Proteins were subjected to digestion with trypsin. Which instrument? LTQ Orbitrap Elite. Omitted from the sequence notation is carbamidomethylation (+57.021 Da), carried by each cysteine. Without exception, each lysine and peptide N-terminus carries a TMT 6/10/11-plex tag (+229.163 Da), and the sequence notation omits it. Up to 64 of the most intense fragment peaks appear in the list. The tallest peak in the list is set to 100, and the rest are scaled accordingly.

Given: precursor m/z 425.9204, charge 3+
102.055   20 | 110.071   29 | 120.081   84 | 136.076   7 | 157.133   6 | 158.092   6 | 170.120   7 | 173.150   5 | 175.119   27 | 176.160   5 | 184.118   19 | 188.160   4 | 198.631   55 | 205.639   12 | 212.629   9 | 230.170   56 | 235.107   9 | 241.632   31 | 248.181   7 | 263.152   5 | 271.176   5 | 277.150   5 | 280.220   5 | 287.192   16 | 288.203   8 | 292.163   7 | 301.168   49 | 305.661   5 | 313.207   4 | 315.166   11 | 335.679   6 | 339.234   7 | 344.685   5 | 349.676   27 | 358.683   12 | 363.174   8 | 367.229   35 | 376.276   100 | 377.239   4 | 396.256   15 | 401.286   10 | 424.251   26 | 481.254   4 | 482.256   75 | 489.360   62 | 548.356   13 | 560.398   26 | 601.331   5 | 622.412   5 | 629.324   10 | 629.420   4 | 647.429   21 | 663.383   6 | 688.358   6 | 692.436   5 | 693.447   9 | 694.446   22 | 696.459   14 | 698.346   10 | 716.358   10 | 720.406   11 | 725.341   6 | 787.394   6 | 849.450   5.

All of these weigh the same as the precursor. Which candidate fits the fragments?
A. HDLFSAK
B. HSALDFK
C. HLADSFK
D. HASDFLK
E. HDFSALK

E

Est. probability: 0.99
Interpreted peaks:
| m/z | ion |
|---|---|
| 110.071 | imm H |
| 120.081 | imm F |
| 184.118 | b1++ |
| 230.170 | whole tag |
| 235.107 | int FS |
| 241.632 | b2++ |
| 315.166 | b3++ |
| 339.234 | a1+ |
| 349.676 | b4-H2O++ |
| 358.683 | b4++ |
| 367.229 | b1+ |
| 376.276 | y1+ |
| 482.256 | b2+ |
| 489.360 | y2+ |
| 560.398 | y3+ |
| 601.331 | a3+ |
| 629.324 | b3+ |
| 629.420 | y4-H2O+ |
| 647.429 | y4+ |
| 688.358 | a4+ |
| 698.346 | b4-H2O+ |
| 716.358 | b4+ |
| 787.394 | b5+ |